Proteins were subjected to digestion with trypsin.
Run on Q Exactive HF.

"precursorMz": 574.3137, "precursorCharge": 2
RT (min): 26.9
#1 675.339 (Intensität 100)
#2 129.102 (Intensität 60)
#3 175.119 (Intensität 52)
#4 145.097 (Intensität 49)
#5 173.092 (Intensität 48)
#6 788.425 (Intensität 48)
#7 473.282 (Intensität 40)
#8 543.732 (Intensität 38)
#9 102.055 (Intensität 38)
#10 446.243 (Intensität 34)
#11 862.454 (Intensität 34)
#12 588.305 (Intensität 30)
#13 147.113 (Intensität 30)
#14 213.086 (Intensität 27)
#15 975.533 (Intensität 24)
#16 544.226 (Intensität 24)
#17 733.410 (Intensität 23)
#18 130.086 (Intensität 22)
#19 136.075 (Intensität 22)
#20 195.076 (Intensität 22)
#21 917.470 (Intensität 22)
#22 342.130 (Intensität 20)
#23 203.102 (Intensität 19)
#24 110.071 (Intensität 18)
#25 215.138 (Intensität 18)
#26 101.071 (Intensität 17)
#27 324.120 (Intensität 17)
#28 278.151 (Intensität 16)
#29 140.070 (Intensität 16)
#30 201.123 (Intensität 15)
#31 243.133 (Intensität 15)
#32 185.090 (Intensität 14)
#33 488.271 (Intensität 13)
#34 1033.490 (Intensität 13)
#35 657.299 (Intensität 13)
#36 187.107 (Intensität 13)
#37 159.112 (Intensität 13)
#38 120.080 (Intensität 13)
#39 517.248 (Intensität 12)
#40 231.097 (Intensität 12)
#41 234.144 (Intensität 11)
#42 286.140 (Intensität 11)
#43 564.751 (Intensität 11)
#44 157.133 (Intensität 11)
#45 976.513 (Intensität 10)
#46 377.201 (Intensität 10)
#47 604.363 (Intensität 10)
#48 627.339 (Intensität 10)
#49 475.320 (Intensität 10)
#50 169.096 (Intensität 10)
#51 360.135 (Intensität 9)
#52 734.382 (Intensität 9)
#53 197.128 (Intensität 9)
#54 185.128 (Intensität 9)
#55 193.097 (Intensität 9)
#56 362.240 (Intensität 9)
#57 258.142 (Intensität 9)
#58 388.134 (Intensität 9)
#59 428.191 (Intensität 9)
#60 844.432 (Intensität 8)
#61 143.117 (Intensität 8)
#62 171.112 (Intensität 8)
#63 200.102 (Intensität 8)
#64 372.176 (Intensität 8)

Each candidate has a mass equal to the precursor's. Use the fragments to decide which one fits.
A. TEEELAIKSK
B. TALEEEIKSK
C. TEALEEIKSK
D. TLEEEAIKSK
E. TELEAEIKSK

Choice B (TALEEEIKSK).

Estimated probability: 99%
Explained peaks: 102.06 -> E immonium, 129.10 -> y1-18, 130.09 -> y1-17, 145.10 -> a2, 147.11 -> y1, 173.09 -> b2, 234.14 -> y2, 362.24 -> y3, 372.18 -> internal LEE, 388.13 -> internal EEE, 475.32 -> y4, 488.27 -> y8(2+), 604.36 -> y5, 733.41 -> y6, 844.43 -> y7-18, 862.45 -> y7, 975.53 -> y8